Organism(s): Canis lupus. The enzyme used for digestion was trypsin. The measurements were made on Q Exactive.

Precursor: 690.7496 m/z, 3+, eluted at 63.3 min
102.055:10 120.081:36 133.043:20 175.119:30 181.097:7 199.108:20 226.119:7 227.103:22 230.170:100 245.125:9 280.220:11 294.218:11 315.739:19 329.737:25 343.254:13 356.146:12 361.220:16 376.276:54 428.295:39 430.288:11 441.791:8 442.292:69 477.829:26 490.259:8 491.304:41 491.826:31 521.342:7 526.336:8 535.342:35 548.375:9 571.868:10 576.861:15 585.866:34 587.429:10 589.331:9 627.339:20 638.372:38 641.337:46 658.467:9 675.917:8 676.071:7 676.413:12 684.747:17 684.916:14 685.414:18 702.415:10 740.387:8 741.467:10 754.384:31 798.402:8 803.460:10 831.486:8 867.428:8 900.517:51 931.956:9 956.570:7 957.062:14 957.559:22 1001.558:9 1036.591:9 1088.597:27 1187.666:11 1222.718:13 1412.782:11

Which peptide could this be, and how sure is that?
[TMT6plex]-K[TMT6plex]APQVSTPTLVEVSR, 99%

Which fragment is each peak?
| m/z | ion |
|---|---|
| 175.12 | y1 |
| 361.22 | y3 |
| 490.26 | y4 |
| 589.33 | y5 |
| 702.42 | y6 |
| 803.46 | y7 |
| 900.52 | y8 |
| 1001.56 | y9 |
| 1088.60 | y10 |
| 1187.67 | y11 |
| 1412.78 | y13 |
| 587.43 | b1 |
| 294.22 | b1++ |
| 658.47 | b2 |
| 329.74 | b2++ |
| 442.29 | b4++ |
| 491.83 | b5++ |
| 535.34 | b6++ |
| 585.87 | b7++ |
| 684.92 | b9++ |
| 245.13 | y2-NH3 |
| 526.34 | b6-H2O++ |
| 576.86 | b7-H2O++ |
| 675.92 | b9-H2O++ |
| 684.75 | prec-H2O+++ |
| 181.10 | internal TP-H2O |
| 199.11 | internal TP |
| 226.12 | internal PQ |
| 102.06 | E immonium |
| 230.17 | whole tag |
| 676.41 | b9-H2O++ 13C |
| 685.41 | b9++ 13C |

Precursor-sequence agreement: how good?
The theoretical m/z is 690.7490, which gives an error of +0.9 ppm.